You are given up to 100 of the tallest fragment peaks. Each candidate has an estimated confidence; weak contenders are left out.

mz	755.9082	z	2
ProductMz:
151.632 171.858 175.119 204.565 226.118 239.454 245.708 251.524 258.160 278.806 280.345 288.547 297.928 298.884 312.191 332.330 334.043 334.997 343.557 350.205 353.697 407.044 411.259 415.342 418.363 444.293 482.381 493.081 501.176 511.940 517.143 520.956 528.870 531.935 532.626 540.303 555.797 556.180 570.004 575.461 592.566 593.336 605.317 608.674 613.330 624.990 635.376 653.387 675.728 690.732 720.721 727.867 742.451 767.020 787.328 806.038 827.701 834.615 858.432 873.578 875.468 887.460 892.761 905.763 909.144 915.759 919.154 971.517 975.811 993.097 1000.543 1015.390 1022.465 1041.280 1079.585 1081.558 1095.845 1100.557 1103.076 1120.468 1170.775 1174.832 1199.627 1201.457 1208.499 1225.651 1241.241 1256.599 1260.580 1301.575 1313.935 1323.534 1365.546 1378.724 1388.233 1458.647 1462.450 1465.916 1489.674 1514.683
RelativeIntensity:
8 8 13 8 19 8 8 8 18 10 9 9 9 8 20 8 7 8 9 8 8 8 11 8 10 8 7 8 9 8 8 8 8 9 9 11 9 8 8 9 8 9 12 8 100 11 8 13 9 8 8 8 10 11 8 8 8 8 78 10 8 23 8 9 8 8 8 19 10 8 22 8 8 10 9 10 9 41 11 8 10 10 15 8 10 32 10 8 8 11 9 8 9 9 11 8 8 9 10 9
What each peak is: 175.119 y1 | 858.432 y8 | 971.517 y9 | 1100.557 y10 | 1199.627 y11 | 312.191 b3 | 411.259 b4 | 540.303 b5 | 653.387 b6 | 635.376 b6-H2O
Proposed peptide: TPLVELPLGATEDR - high, 90%
Matched intensity: 19%
Bond coverage: 5 of 13
Measured neutral mass: 1509.802 Da

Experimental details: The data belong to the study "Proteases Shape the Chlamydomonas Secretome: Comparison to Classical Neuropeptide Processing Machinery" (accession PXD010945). Taxon: Chlamydomonas reinhardtii. Conditions of this sample: material: soluble secretome of mating gametes; extract: SDS-PAGE gel slice, tryptic digest. The digestion used trypsin. Acquisition instrument: Orbitrap Fusion.